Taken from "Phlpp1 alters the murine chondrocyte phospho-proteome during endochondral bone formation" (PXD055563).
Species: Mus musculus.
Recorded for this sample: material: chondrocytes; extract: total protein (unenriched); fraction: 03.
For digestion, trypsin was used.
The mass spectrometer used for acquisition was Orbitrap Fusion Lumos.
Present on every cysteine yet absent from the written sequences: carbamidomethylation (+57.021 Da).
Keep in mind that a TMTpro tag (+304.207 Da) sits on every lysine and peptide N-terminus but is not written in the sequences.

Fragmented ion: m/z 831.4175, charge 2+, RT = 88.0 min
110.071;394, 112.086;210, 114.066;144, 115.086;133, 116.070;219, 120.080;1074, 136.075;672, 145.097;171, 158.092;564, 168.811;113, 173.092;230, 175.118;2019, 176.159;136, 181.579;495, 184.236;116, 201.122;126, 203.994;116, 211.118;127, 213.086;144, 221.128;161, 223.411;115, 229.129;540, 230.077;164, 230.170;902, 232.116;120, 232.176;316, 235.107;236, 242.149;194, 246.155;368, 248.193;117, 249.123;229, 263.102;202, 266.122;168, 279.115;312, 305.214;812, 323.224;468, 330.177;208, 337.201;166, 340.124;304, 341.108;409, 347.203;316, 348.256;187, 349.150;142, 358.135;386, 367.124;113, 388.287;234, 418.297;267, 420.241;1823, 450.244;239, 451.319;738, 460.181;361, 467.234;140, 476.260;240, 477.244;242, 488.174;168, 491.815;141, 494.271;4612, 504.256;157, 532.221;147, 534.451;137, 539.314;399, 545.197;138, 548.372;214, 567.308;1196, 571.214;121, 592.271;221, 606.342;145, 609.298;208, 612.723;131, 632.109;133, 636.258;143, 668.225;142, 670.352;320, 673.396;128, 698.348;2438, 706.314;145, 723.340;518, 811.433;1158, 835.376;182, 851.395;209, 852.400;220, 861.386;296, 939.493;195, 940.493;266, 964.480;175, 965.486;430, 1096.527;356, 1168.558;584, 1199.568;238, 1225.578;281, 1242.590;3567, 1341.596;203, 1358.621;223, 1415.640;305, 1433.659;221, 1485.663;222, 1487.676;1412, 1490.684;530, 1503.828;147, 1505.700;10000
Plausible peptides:
- DFMIQGGDFTAR: 99%
PTMs: only the fixed ones
Formula: C67[13C]7H113N17[15N]2O22S
Calculated monoisotopic mass: 1660.8204 Da
Precursor mass error: +0.0 ppm
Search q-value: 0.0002
Organism: Mus musculus
Order not fixed by the main ion series: none
Peaks accounted for: y_4 (494.271), y_11 (1242.590), b_3 (698.348), y_1 (175.118), b_1 (420.241), b_2 (567.308), b_4 (811.433), imm. F (120.080), intact tag (305.214), b_8 (1168.558), y_1-17 (158.092), y_2-17 (229.129), y_7 (723.340), a_2 (539.314), internal-QGGD (358.135), y_2 (246.155), a_3 (670.352), y_3 (347.203), internal-FM (279.115), y_4-17 (477.244), y_4-18 (476.260), internal-DF-28 (235.107), internal-TA (173.092), internal-FT (249.123), y_5-17 (592.271), y_8+i (852.400), imm. R-17 (112.086), y_8 (851.395), y_3-17 (330.177), y_5 (609.298), internal-DF (263.102), b_5 (939.493), internal-IQ (242.149), y_9 (964.480), internal-TA-28 (145.097), internal-GGD (230.077), internal-FT-28 (221.128), y_7-17 (706.314)